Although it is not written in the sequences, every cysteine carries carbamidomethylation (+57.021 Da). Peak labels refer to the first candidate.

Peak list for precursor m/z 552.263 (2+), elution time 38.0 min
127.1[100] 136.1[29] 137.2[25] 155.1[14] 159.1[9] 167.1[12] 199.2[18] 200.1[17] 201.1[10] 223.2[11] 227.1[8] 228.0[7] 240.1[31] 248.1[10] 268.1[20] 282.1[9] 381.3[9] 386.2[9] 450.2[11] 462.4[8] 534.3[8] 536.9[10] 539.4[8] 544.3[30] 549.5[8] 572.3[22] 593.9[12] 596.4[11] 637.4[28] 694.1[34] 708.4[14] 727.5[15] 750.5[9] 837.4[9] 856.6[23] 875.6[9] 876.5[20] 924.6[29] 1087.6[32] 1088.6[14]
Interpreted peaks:
y4: 539.4
y5: 596.4
y6: 727.5
y7: 856.6
b2: 248.1
y1-H2O: 167.1
Rank 1: SCEMGLQLR[Label:13C(6)15N(4)] [85%]; or something unlisted [15%]
Chemical formula: C37[13C]6H76N10[15N]4O15S2; Monoisotopic mass: 1102.5139 Da; Bond coverage: 4 of 8; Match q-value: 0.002; Species: Homo sapiens; Observed mass: 1102.511 Da; Residues whose order the peaks leave open: S1-C2, L6-R9

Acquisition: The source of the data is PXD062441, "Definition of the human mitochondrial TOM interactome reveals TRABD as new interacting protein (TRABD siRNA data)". The material is from Homo sapiens. The peptides come from proteins digested with trypsin. Precursors were fragmented using HCD; instrument: Orbitrap Ascend. Expect fragment mass errors of up to 0.5 m/z.